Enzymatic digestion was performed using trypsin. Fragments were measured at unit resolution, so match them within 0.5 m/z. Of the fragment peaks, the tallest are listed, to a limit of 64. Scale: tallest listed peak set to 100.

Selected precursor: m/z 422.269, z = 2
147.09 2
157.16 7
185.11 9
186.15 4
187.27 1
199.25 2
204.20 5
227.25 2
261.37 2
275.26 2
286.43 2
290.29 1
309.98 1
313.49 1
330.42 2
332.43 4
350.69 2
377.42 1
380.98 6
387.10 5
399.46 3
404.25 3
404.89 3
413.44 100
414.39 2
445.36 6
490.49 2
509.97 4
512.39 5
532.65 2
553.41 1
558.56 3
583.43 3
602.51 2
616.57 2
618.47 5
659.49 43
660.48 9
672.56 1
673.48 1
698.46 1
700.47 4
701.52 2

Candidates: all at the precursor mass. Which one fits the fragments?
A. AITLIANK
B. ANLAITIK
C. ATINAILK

A
Totals of matched b and y ions: 13 for A, 3 for B and 4 for C.

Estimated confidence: secure, 99%
What each peak is: 413.44 -> prec-H2O 2+, 659.49 -> y6, 185.11 -> b2, 660.48 -> y6 M+1, 157.16 -> a2, 445.36 -> y4, 387.10 -> y7 2+, 512.39 -> b5, 332.43 -> y3, 558.56 -> y5, 399.46 -> b4, 583.43 -> b6, 330.42 -> y6 2+, 286.43 -> b3, 261.37 -> y2